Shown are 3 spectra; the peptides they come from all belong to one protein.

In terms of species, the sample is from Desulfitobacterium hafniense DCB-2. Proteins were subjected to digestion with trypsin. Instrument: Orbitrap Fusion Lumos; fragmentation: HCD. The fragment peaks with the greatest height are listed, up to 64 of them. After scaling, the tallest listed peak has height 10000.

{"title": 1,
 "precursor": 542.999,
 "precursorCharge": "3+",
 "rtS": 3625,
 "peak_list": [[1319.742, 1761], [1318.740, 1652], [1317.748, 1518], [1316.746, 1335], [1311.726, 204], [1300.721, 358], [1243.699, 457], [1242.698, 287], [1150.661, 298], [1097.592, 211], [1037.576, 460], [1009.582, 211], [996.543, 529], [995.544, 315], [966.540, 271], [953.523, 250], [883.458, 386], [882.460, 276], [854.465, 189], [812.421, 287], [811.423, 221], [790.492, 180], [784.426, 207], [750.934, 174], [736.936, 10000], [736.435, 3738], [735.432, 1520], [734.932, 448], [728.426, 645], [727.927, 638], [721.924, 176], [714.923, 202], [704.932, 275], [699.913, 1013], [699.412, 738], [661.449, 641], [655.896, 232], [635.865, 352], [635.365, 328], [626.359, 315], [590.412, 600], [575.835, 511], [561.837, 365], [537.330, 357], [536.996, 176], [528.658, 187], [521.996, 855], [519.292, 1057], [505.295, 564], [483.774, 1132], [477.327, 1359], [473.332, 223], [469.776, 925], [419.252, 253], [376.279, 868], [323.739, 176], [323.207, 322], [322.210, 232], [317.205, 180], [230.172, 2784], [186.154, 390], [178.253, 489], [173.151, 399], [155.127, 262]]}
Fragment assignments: tag ion at 230.172; b1 at 317.205; y1 at 376.279; b3 2+ at 419.252; y2 at 477.327; b4 2+ at 483.774; b5 2+ at 519.292; precursor-H2O 3+ at 536.996; b6 2+ at 575.835; y3 at 590.412; b7 2+ at 626.359; y7 2+ at 655.896; y4 at 661.449; y5 at 790.492; y6 at 953.523; b4 at 966.540; a5 at 1009.582; b5 at 1037.576; b6 at 1150.661
Matches:
* (tmt)-SK(tmt)M(diox)EAITK(tmt), probability 0.90

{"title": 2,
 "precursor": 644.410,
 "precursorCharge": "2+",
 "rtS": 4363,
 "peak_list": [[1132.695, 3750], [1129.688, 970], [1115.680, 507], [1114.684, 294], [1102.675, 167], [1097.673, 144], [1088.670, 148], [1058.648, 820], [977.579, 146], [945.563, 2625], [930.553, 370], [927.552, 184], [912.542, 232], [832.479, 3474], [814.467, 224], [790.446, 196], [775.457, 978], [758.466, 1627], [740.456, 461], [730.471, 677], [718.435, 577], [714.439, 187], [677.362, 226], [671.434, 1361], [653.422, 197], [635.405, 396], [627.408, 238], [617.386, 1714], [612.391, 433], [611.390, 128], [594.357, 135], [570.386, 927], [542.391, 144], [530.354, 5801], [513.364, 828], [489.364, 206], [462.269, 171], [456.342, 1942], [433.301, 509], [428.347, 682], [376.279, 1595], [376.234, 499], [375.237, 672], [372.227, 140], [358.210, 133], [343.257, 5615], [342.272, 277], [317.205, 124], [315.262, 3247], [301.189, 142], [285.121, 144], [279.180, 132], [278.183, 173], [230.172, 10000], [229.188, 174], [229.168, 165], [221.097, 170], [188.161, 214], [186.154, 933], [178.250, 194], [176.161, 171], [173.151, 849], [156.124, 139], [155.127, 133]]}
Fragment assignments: tag ion at 230.172; a1 at 315.262; b1 at 343.257; y1 at 376.279; a2 at 428.347; y2 at 433.301; b2 at 456.342; b3 at 513.364; y3 at 530.354; a4 at 542.391; b4 at 570.386; y4 at 617.386; precursor-H2O 2+ at 635.405; b5-H2O at 653.422; b5 at 671.434; y5 at 718.435; a6 at 730.471; b6-H2O at 740.456; b6 at 758.466; y6 at 775.457; y7-H2O at 814.467; y7 at 832.479; b8 at 912.542; y8-H2O at 927.552; y8 at 945.563
Matches:
* (tmt)-LIGGTSPGK(tmt), probability 0.99

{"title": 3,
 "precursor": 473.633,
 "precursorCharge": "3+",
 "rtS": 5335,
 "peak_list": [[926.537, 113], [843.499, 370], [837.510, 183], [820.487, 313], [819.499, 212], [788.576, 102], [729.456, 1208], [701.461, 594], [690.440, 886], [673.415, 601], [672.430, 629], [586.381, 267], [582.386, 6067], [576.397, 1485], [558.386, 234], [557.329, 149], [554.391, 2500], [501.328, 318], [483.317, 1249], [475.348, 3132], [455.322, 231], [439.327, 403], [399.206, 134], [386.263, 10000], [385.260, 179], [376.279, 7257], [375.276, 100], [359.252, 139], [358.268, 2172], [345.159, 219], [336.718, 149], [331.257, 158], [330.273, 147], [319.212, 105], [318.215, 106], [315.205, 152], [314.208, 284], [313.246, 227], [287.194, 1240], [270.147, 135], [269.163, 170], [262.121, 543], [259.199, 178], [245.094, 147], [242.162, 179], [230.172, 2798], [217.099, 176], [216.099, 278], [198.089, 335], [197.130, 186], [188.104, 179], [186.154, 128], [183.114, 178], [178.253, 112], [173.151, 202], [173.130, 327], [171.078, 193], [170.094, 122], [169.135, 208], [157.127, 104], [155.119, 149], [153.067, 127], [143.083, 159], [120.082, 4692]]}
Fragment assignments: Imm-F at 120.082; internal VP-CO at 169.135; internal NT-CO at 188.104; internal VP at 197.130; internal NT-H2O at 198.089; internal NT at 216.099; tag ion at 230.172; a1 at 259.199; internal FN at 262.121; b1 at 287.194; y4-H2O 2+ at 336.718; a2 at 358.268; y1-NH3 at 359.252; y1 at 376.279; b2 at 386.263; a3 at 455.322; y2 at 475.348; b3 at 483.317; a4 at 554.391; y3-H2O at 558.386; y3 at 576.397; b4 at 582.386; y4-H2O at 672.430; y4-NH3 at 673.415; y4 at 690.440; a5 at 701.461; b5 at 729.456; y5-H2O at 819.499; y5-NH3 at 820.487; y5 at 837.510; b6 at 843.499; b7-H2O at 926.537
Matches:
* (tmt)-GVPVFNTVK(tmt), probability 0.99

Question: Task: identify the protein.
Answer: CoA-binding domain protein (Dhaf_3087, B8G049).

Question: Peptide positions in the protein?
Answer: LIGGTSPGK (35-43), GVPVFNTVK (50-58), SKMEAITK (269-276).

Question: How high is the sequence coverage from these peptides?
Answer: Coverage 9% (26/298 residues).